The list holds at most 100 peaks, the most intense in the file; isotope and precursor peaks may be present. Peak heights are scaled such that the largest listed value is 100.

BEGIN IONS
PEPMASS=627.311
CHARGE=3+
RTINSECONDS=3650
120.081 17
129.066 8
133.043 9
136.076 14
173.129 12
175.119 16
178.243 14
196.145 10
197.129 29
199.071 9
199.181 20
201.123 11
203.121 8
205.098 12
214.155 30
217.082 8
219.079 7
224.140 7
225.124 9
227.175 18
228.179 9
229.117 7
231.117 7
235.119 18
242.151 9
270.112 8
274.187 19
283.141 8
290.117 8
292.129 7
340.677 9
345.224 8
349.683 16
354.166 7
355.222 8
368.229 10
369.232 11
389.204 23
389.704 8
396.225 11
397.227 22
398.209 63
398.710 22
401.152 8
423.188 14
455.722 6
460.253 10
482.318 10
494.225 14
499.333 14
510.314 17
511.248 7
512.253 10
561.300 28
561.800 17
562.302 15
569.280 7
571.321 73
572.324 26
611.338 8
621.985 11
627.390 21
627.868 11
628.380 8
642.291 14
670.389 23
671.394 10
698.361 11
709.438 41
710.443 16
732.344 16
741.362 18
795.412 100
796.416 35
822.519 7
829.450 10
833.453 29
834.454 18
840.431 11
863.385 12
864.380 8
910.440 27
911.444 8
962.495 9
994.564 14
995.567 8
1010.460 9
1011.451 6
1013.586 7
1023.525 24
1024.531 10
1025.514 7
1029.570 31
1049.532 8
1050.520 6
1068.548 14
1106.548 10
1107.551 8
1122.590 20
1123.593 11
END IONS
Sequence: [Gln->pyro-Glu]-QIESAM[Oxidation]VVLDPHTGEVR (confidence 99%)
PTMs: cyclisation to pyroglutamate on the N-terminus and oxidation on M6
Bond coverage: 12 of 16
Observed mass: 1878.911 Da
Peak identities: 175.119 is y1 | 197.129 is a2 | 225.124 is b2 | 274.187 is y2 | 340.677 is y6-H2O(2+) | 349.683 is y6(2+) | 354.166 is b3 | 389.204 is y7-H2O(2+) | 389.704 is y7-H2O(2+) 13C | 398.209 is y7(2+) | 398.710 is y7(2+) 13C | 423.188 is b4-H2O | 455.722 is y8(2+) | 460.253 is y4 | 494.225 is b5-H2O | 561.300 is y5 | 562.302 is y5 13C | 611.338 is y11(2+) | 698.361 is y6 | 795.412 is y7 | 796.416 is y7 13C | 910.440 is y8 | 911.444 is y8 13C | 1023.525 is y9 | 1024.531 is y9 13C | 1122.590 is y10 | 1123.593 is y10 13C
Likely also present: FGSEYVPEGLR/2 at m/z 627.31, with 205.098 is b2 | 292.129 is b3 | 345.224 is y3 | 571.321 is y5 | 670.389 is y6 | 833.453 is y7 | 962.495 is y8 | 1049.532 is y9 | 1106.548 is y10

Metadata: Taxonomy: Moorella thermoacetica ATCC 39073. Sample conditions: strain: ATCC 39073. Digest: trypsin. Instrument: Orbitrap Fusion Lumos (fragmentation by HCD).